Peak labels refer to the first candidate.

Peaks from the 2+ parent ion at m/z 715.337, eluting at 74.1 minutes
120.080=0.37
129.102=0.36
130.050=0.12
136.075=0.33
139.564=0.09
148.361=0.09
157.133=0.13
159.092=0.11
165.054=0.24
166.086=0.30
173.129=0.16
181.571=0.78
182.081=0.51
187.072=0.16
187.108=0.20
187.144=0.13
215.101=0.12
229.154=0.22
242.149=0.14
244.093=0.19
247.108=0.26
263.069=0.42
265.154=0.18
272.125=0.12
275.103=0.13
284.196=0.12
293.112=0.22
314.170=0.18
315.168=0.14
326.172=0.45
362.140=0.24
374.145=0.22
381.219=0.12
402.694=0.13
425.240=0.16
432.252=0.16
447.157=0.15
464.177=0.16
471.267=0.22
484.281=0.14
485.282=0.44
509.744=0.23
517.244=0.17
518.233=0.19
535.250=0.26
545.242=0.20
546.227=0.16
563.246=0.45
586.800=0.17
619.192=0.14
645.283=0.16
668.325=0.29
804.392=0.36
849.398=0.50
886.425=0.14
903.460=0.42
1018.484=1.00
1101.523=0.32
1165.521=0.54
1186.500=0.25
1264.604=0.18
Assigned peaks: 166.09: y1 | 265.15: y2 | 432.25: b4 | 804.39: b7 | 402.69: b7^2 | 903.46: b8 | 1018.48: b9 | 509.74: b9^2 | 1165.52: b10 | 1264.60: b11 | 886.43: b8-NH3 | 1101.52: b10-CH4SO | 362.14: int VDM(+15.99) | 120.08: immonium F
Proposed peptides:
#1 KFGVEQDVDM(+15.99)VF: firm
Modifications: oxidation on M10
Formula: C64H96N14O21S
Calculated monoisotopic mass: 1428.6595 Da
Share of listed intensity explained: 30%
Cleavages seen: 6 of 11
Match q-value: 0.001
Source protein: Pyruvate kinase PKM (PKM, P14618)
Protein positions: 230-241
Organism: Homo sapiens
Precursor neutral mass: 1428.659 Da

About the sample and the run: The origin of the sample is Homo sapiens. The enzyme used for digestion was chymotrypsin. Instrument and fragmentation method: Orbitrap Eclipse, HCD.